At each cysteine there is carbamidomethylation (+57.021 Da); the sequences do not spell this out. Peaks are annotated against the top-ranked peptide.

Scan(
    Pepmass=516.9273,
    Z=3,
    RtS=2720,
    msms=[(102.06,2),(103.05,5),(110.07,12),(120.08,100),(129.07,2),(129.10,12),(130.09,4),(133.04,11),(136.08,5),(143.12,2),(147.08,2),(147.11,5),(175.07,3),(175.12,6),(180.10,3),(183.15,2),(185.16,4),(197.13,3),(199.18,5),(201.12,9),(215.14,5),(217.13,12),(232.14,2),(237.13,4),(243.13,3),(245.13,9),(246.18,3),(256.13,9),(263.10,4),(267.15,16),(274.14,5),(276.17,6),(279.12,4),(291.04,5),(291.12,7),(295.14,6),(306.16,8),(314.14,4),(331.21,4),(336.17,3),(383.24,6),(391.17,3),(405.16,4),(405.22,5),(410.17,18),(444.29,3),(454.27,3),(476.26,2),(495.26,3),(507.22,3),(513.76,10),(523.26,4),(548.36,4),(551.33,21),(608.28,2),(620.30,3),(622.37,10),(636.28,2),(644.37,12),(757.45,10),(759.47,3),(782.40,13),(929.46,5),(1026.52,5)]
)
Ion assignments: 147.11 y1 +K; 246.18 y2 +V; 383.24 y3 +H; 454.27 y4 +A; 551.33 y5 +P; 276.17 y5 2+; 622.37 y6 +A; 782.40 y7 +C; 929.46 y8 +F; 1026.52 y9 +P; 513.76 y9 2+; 295.14 b2 +FF; 410.17 b3 +D; 523.26 b4 +L; 620.30 b5 +P; 129.10 y1-H2O; 130.09 y1-NH3; 267.15 a2; 495.26 a4; 217.13 int(PF-CO); 237.13 int(HV); 245.13 int(PF); 263.10 int(FD); 306.16 int(PAH); 405.22 int(PAHV); 110.07 imm(H); 120.08 imm(F); 133.04 imm(C(cam))
Leading candidate: FFDLPFCAPAHVK (secure, 99%)
Modifications: only the fixed ones
Elemental formula: C75H105N17O17S
Mass error: +0.4 ppm
Explained intensity: 67%
Cleavages seen: 11 of 12
Order not fixed by the main ion series: none
Another precursor seems to contribute: SSVLEALVGR (2+, m/z 515.80): 175.07 b2; 175.12 y1; 232.14 y2; 274.14 b3; 331.21 y3; 444.29 y4; 644.37 y6; 757.45 y7

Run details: Species of origin: Nicotiana benthamiana. The sample: material: leaf GFP affinity capture eluate; extract: GFP-Trap pull-down, in-gel trypsin digest. Digested with trypsin. These spectra were measured on Q Exactive.